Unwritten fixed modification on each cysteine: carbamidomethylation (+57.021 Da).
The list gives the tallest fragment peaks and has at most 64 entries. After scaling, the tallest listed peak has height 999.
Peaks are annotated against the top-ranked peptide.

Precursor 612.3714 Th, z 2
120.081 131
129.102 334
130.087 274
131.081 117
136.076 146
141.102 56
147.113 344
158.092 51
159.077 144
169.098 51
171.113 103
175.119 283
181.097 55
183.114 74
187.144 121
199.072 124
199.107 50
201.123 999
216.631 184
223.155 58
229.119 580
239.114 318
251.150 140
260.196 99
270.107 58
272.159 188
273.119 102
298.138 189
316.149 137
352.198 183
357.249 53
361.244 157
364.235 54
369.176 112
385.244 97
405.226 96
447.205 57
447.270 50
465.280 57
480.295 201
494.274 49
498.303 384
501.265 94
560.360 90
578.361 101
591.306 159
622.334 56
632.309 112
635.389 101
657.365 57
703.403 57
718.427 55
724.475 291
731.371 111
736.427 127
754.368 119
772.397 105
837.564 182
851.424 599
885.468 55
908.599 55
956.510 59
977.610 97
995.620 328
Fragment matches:
y1-18: 129.102
y1-17: 130.087
SA-28 internal: 131.081
y1: 147.113
SA internal: 159.077
a2: 201.123
LH-28 internal: 223.155
b2: 229.119
HT internal: 239.114
LH internal: 251.150
y2: 260.196
SAL internal: 272.159
b3-18: 298.138
b3: 316.149
LHT internal: 352.198
y3: 361.244
LLH internal: 364.235
b4-18: 369.176
SALL internal: 385.244
LLHT internal: 465.280
y4-18: 480.295
y4: 498.303
y6: 724.475
y7: 837.564
y8: 908.599
y9-18: 977.610
y9: 995.620
Proposed peptide: VESALLLHTLK, 99%
PTMs: none
Molecular formula: C56H98N14O16
Calculated mass: 1222.7285 Da
Bond coverage: 8 of 10
Protein: Amine oxidase (Aoc1l3, Q6WIZ7)
Order not fixed by the main ion series: V1-E2

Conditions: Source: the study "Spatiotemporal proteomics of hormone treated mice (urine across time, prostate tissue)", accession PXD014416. Sample: Mus musculus. Sample conditions: material: prostate; treatment: untreated; time: 8 weeks. The protease used was trypsin. Instrument and fragmentation method: Q Exactive, HCD.